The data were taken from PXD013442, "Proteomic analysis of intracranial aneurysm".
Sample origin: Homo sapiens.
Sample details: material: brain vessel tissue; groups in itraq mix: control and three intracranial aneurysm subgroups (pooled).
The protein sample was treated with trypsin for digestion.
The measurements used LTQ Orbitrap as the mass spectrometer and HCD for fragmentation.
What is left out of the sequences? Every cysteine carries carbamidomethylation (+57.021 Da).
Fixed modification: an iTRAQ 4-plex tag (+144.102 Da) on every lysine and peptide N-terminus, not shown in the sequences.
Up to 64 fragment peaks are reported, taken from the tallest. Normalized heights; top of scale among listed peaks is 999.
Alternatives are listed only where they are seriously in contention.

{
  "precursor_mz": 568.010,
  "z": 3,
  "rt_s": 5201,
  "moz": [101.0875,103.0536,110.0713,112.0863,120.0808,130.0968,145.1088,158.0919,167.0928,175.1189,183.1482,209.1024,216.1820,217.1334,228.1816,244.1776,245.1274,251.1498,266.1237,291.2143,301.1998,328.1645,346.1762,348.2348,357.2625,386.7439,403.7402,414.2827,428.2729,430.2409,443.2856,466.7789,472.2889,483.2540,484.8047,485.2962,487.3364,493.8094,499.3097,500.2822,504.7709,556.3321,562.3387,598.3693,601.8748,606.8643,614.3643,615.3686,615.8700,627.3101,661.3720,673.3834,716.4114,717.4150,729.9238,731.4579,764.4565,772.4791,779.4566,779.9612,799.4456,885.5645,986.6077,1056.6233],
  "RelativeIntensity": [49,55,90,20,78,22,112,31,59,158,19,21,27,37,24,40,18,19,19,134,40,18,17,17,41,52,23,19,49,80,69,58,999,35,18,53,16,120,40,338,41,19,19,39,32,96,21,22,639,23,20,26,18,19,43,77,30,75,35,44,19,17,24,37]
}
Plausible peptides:
1. VLDPFTIKPLDR	confident, 99%
Modified residues: only the fixed ones
Monoisotopic mass: 1701.0069 Da
Intensity explained: 76%
Protein match: Transketolase (TKT, P29401)
Location: 531-542
Organism: Homo sapiens
Measured neutral mass: 1701.008 Da
Assignments: imm R-NH3 112.0863 | imm F 120.0808 | tag ion 145.1088 | y1-NH3 158.0919 | y1 175.1189 | a1 216.1820 | int. PF-CO 217.1334 | b1 244.1776 | int. PF 245.1274 | int. PFT-H2O 328.1645 | int. PFT 346.1762 | b2 357.2625 | y5^2+ 386.7439 | y6^2+ 443.2856 | b3 472.2889 | y4-NH3 483.2540 | y7-H2O^2+ 484.8047 | y7-NH3^2+ 485.2962 | int. TIK 487.3364 | y7^2+ 493.8094 | y4 500.2822 | precursor-NH3^3+ 562.3387 | int. KPLD 598.3693 | b8^2+ 601.8748 | y9-H2O^2+ 606.8643 | y9^2+ 615.8700 | y10^2+ 673.3834 | b5 716.4114 | y11^2+ 729.9238 | int. PFTIK 731.4579 | b11^2+ 764.4565 | y5 772.4791 | b6-H2O 799.4456 | y6 885.5645 | y7 986.6077